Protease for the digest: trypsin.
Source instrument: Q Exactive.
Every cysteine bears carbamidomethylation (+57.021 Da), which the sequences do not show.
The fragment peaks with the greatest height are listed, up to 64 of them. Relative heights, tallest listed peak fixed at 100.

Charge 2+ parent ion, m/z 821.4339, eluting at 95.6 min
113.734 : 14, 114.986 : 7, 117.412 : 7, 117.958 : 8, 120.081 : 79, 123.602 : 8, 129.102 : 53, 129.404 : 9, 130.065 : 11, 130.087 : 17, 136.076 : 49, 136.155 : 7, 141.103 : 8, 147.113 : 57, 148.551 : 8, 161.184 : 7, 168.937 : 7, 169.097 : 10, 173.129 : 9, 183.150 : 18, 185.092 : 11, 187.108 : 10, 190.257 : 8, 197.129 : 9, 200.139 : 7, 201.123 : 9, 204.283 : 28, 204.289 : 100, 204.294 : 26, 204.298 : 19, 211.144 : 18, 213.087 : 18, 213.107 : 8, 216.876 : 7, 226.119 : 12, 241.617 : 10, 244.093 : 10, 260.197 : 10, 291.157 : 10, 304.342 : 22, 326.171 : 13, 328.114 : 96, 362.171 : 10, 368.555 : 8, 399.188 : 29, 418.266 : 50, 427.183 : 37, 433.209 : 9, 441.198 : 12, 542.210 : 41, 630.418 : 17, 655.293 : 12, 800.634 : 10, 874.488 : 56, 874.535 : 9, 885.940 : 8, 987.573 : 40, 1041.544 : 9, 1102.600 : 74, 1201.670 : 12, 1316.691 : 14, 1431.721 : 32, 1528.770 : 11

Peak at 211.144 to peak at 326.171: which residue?
The residue mass of aspartate (D) is 115.027, which matches the gap of 115.027.

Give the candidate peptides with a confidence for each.
IPDDVDIEDLVGTLK [high, 99%]

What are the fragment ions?
- y1, 147.113
- y2, 260.197
- y4, 418.266
- y6, 630.418
- y8, 874.488
- y9, 987.573
- y10, 1102.600
- y11, 1201.670
- y12, 1316.691
- y13, 1431.721
- y14, 1528.770
- b2, 211.144
- b3, 326.171
- b4, 441.198
- b6, 655.293
- y1-H2O, 129.102
- y1-NH3, 130.087
- a2, 183.150
- int. PDD, 328.114
- int. PDDV, 427.183
- int. PDDVD, 542.210

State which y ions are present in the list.
y1, y2, y4, y6, y8, y9, y10, y11, y12, y13 and y14.

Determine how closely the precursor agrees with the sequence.
The error is +1.4 ppm, given a calculated m/z of 821.4327.